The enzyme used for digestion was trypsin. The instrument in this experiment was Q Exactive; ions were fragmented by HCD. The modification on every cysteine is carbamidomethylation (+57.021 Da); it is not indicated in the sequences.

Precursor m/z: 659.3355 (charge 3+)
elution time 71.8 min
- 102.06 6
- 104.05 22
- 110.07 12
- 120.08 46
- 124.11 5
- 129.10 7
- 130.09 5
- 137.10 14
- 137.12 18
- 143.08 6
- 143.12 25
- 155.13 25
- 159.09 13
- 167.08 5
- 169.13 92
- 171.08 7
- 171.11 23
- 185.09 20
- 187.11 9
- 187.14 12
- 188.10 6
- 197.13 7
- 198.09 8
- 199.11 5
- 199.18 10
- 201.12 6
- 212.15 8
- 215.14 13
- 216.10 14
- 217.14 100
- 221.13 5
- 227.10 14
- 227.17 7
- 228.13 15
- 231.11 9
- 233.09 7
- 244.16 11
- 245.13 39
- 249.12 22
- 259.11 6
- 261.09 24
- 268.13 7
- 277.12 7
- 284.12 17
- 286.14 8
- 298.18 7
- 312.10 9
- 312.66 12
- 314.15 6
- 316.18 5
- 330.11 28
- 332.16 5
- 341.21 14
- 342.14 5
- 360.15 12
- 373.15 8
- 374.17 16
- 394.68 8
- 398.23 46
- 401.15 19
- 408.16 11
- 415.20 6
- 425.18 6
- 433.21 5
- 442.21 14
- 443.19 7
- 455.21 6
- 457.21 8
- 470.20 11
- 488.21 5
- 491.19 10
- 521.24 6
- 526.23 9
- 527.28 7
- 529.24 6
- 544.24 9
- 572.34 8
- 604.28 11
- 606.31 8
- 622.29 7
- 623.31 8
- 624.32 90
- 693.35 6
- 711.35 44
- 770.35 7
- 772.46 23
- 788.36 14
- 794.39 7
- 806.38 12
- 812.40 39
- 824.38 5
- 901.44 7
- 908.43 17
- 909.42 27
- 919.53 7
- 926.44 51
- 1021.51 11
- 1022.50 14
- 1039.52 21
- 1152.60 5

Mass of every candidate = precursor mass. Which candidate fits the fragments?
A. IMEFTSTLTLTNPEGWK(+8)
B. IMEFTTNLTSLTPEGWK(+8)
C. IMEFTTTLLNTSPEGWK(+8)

Option: C; peptide: IMEFTTTLLNTSPEGWK(+8).

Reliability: 0.99
Peaks accounted for: 155.13 y1, 341.21 y2, 398.23 y3, 624.32 y5, 312.66 y5++, 711.35 y6, 812.40 y7, 926.44 y8, 1039.52 y9, 1152.60 y10, 245.13 b2, 374.17 b3, 521.24 b4, 622.29 b5, 824.38 b7, 137.12 y1-H2O, 606.31 y5-H2O, 794.39 y7-H2O, 908.43 y8-H2O, 909.42 y8-NH3, 455.21 y8-NH3++, 1021.51 y9-H2O, 1022.50 y9-NH3, 604.28 b5-H2O, 806.38 b7-H2O, 217.14 a2, 167.08 int(SP-H2O), 185.09 int(SP), 187.14 int(TL-CO), 188.10 int(NT-CO), 197.13 int(TL-H2O), 198.09 int(NT-H2O), 199.11 int(PE-CO), 199.18 int(LL-CO), 215.14 int(TL), 216.10 int(NT), 221.13 int(FT-CO), 227.10 int(PE), 227.17 int(LL), 228.13 int(LN), 231.11 int(FT-H2O), 233.09 int(ME-CO), 249.12 int(FT), 259.11 int(EF-H2O), 261.09 int(ME), 268.13 int(TSP-H2O), 277.12 int(EF), 284.12 int(PEG), 286.14 int(TSP), 298.18 int(TTL-H2O), 316.18 int(TTL), 408.16 int(MEF), 470.20 int(PEGW), 102.06 imm E, 104.05 imm M, 120.08 imm F, 159.09 imm W